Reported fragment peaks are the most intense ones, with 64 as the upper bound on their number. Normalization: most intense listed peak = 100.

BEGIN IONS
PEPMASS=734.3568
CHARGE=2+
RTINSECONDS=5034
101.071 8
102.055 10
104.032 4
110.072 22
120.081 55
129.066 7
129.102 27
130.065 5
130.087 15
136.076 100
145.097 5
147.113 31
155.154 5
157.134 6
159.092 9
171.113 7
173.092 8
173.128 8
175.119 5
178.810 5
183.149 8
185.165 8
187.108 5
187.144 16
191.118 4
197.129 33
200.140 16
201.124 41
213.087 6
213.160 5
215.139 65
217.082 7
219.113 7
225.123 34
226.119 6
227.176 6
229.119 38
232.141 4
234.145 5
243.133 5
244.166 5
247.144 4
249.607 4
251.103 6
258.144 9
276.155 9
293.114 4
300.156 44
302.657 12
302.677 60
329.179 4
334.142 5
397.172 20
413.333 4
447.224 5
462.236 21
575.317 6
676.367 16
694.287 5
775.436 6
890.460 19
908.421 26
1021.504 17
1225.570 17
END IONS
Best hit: ELGDYDVTLWEK [secure, 99%]
Modifications: none
Theoretical neutral mass: 1466.6929 Da
Bond coverage: 9 of 11
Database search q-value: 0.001
Precursor neutral mass: 1466.699 Da
Interpreted peaks:
a_1	102.055
y_1-H2O	129.102
y_1-NH3	130.087
Imm-Y	136.076
y_1	147.113
Imm-W	159.092
int LG	171.113
int VT-CO	173.128
int VT	201.124
a_2	215.139
b_2-H2O	225.123
b_2	243.133
y_2-H2O	258.144
y_2	276.155
b_3	300.156
b_4-H2O	397.172
y_3	462.236
y_4	575.317
y_5	676.367
y_6	775.436
y_7	890.460
y_10	1225.570

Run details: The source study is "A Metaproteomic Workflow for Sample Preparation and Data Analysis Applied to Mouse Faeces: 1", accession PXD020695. Sample conditions: organism: mouse gut metagenome; material: faeces. Proteolysis was carried out with trypsin. The peptide ions were fragmented by HCD; the mass spectrometer was Q Exactive HF.